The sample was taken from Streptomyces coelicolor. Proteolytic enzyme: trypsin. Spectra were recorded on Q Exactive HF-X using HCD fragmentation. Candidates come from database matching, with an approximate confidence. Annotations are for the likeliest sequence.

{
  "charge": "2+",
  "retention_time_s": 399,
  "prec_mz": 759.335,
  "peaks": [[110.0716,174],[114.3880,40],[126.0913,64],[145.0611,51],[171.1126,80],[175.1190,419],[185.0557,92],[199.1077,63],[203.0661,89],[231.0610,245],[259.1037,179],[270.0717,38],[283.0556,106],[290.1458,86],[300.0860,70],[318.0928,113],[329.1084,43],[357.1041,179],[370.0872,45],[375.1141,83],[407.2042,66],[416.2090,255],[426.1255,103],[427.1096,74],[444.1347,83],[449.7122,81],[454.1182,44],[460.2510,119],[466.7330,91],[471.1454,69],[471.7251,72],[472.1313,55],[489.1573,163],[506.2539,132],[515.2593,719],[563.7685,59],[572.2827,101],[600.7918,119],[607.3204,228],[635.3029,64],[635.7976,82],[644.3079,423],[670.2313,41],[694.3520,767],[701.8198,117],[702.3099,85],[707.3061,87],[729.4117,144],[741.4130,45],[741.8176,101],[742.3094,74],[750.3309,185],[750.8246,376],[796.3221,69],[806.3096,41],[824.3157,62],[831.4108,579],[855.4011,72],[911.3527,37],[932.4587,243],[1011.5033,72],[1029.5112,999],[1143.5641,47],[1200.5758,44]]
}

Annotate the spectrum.
mz,ion
110.0716,H immonium
126.0913,K(ac)-NH3 immonium
145.0611,SG internal
171.1126,PT-CO internal
175.1190,y1
199.1077,PT internal
203.0661,a2
231.0610,b2
259.1037,SGN internal
290.1458,y2
300.0860,b3-H2O
318.0928,b3
357.1041,b4-H2O
375.1141,b4
407.2042,y6-H2O(2+)
416.2090,y6(2+)
460.2510,y3
466.7330,y7(2+)
471.1454,b5-H2O
472.1313,b5-NH3
489.1573,b5
506.2539,y8-H2O(2+)
515.2593,y8(2+)
563.7685,y9-NH3(2+)
572.2827,y9(2+)
600.7918,y10(2+)
607.3204,y4
635.3029,y11-H2O(2+)
635.7976,y11-NH3(2+)
644.3079,y11(2+)
670.2313,b7-NH3
694.3520,y5
701.8198,y12(2+)
750.3309,precursor-H2O(2+)
750.8246,precursor-NH3(2+)
796.3221,a8
806.3096,b8-H2O
824.3157,b8
831.4108,y6
911.3527,b9
932.4587,y7
1011.5033,y8-H2O
1029.5112,y8
1143.5641,y9
1200.5758,y10

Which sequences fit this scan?
1. DDSGNPTHSFK(+42.01)DR (near certain, 99%)

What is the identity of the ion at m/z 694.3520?
m/z 694.3520 is identified as y5, representing the last 5 residues (SFKDR), charge 1+.